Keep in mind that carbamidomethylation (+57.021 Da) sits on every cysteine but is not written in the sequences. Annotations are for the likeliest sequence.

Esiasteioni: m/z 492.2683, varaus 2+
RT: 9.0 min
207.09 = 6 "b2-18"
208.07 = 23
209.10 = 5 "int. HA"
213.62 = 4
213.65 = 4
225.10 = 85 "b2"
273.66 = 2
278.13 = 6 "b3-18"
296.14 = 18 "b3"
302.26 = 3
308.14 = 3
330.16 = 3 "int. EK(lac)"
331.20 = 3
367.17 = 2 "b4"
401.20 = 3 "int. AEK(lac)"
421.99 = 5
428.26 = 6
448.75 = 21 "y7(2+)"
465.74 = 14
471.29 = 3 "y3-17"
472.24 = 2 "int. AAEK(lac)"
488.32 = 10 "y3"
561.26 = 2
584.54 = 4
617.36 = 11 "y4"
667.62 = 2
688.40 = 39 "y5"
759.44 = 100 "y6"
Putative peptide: SHAAEK(lac)LR 85%; anything else 15%
Molecular formula: C41H70N14O14; Theoretical neutral mass: 982.5196 Da; Mass error: +2.5 ppm; Matched intensity: 81%; Bonds covered: 5 of 7; Protein's organism: Homo sapiens; Observed mass: 982.522 Da; Stretches of unproven order: K6-R8

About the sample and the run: Species sampled: Homo sapiens. Experimental condition: strain: HepG2; material: cells; health: hepatoblastoma; genotype: wild type; extract: lysine lactylation peptide enrichment (pan anti-Kla). Protein digestion was performed with trypsin. Fragmentation was carried out by HCD, with Q Exactive HF as the instrument.